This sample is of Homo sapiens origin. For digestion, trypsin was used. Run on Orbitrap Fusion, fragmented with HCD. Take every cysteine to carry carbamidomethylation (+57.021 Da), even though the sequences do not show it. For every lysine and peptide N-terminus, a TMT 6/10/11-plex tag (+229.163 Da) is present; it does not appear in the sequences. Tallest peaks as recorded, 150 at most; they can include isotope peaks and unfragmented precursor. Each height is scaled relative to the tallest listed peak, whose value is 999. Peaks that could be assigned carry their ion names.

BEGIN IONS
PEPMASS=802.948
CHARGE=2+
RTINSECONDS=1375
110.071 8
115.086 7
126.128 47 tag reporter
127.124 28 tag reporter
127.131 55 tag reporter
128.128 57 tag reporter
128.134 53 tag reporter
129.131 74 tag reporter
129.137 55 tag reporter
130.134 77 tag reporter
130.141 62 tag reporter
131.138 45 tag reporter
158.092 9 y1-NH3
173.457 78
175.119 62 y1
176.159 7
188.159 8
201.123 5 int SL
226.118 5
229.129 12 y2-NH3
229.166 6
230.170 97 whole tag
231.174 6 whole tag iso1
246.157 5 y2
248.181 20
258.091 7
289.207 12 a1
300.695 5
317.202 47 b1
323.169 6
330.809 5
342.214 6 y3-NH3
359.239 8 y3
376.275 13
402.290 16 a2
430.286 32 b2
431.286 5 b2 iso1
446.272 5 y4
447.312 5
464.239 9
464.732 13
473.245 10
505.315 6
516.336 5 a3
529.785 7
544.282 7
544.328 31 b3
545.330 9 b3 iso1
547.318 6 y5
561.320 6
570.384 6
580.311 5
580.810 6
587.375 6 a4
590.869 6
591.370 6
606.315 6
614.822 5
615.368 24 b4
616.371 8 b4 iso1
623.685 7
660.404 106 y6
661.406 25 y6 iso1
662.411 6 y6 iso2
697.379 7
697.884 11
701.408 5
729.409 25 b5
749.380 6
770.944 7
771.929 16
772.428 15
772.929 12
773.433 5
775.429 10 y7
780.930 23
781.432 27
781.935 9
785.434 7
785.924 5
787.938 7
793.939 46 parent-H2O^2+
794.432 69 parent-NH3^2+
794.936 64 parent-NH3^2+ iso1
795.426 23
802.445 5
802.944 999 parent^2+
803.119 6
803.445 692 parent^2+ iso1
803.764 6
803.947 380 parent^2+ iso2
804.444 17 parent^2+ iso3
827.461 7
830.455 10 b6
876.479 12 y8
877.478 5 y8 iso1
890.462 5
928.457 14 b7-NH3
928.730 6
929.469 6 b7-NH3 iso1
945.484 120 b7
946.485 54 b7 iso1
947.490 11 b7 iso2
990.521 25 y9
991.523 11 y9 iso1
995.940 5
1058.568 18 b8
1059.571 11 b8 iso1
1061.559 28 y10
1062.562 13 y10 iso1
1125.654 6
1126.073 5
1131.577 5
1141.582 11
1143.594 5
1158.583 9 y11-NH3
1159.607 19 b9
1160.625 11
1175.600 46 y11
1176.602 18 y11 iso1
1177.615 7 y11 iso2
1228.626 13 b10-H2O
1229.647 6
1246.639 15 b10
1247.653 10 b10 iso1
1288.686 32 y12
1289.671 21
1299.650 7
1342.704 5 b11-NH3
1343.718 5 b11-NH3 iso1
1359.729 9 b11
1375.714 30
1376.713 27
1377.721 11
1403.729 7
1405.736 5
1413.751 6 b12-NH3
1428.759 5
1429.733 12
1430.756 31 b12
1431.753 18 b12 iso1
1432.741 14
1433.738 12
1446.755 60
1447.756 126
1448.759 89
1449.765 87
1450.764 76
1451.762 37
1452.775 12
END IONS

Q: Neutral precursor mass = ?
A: Applying (m/z − 1.00728) × 2 yields 1603.881 Da.

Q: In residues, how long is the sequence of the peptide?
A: 13 amino acid residues.

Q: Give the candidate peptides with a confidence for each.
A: SLNANTDITSLAR (confidence 99%)